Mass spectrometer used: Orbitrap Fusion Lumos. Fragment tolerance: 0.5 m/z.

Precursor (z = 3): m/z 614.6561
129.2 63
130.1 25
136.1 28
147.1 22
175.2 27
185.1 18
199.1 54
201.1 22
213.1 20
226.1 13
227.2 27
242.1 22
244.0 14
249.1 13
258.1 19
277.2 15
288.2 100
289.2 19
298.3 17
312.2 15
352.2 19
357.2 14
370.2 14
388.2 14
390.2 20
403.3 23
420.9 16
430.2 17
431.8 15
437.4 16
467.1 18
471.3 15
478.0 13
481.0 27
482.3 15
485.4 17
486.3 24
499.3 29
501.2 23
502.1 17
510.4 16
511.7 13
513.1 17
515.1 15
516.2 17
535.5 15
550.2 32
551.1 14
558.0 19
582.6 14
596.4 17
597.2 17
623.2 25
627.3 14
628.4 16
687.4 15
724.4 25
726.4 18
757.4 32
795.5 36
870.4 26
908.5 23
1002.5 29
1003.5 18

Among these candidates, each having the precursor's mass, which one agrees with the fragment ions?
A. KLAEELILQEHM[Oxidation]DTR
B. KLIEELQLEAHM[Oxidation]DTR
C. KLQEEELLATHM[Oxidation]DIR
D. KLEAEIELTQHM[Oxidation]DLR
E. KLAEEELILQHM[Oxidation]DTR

Option C, KLQEEELLATHM[Oxidation]DIR. Count the b and y ions that match: 4 for A, 3 for B, 14 for C, 7 for D and 4 for E.

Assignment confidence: high
Matched peaks: 288.2 y2, 757.4 b6, 550.2 y4, 499.3 b4, 175.2 y1, 870.4 b7, 403.3 y3, 242.1 b2, 352.2 b3-H2O, 430.2 y7^2, 628.4 b5, 687.4 y5, 482.3 b4-NH3, 370.2 b3, 551.1 y4 iso1